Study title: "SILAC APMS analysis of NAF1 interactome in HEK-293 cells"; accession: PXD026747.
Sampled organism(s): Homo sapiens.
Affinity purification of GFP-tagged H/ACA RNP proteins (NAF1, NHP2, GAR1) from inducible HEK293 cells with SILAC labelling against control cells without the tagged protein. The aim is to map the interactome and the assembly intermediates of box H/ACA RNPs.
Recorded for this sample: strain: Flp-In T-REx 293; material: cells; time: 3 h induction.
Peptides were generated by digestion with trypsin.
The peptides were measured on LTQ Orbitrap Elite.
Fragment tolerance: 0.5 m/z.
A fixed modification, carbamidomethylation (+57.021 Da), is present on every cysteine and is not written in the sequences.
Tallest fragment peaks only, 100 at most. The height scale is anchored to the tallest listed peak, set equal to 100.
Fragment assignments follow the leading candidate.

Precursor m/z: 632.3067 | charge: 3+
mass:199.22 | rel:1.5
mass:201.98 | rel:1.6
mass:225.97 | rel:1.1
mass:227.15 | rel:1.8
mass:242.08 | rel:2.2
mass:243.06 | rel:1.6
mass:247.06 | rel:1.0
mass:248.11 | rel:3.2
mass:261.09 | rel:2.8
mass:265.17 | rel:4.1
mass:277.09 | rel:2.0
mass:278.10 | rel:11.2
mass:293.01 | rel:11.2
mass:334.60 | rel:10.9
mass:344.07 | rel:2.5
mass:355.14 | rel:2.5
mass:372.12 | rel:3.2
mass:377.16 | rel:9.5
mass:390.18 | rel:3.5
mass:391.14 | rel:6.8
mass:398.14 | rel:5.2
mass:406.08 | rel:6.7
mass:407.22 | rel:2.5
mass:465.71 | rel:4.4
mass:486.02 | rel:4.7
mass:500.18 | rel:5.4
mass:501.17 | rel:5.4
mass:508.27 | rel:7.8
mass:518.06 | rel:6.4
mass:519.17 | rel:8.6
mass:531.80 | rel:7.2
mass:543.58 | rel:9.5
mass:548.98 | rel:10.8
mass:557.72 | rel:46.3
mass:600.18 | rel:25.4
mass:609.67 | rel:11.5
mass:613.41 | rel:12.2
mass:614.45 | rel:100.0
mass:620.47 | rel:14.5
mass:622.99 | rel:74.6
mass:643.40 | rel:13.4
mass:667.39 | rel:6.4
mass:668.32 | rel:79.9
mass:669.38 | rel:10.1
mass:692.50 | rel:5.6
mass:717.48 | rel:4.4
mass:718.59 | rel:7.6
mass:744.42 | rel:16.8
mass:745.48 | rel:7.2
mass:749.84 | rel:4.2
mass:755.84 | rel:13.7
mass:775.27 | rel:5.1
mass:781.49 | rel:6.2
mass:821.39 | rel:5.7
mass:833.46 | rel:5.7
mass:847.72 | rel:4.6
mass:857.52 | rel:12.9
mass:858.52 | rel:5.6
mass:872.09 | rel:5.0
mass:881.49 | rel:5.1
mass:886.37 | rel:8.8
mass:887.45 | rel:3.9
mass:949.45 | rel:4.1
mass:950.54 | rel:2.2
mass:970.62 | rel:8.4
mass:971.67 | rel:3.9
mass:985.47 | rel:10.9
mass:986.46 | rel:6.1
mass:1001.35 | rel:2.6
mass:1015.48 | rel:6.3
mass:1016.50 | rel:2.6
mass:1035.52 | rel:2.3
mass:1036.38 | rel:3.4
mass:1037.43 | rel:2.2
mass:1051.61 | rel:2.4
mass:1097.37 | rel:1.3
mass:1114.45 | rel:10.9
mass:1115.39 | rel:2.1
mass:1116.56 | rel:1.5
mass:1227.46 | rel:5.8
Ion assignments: 344.07: y_2, 668.32: y_5, 334.60: y_5(2+), 781.49: y_6, 500.18: b_5, 1001.35: b_9, 501.17: b_9(2+), 1114.45: b_10, 557.72: b_10(2+), 1227.46: b_11, 614.45: b_11(2+), 548.98: b_10-H2O(2+), 248.11: a_3, 669.38: y_5 isotope, 1115.39: b_10 isotope
Best candidate: SGMSHEEDQLIPNLYR[Label:13C(6)]
ID confidence: 0.80
Not ruled out: none of these, 0.20
Observed mass: 1893.898 Da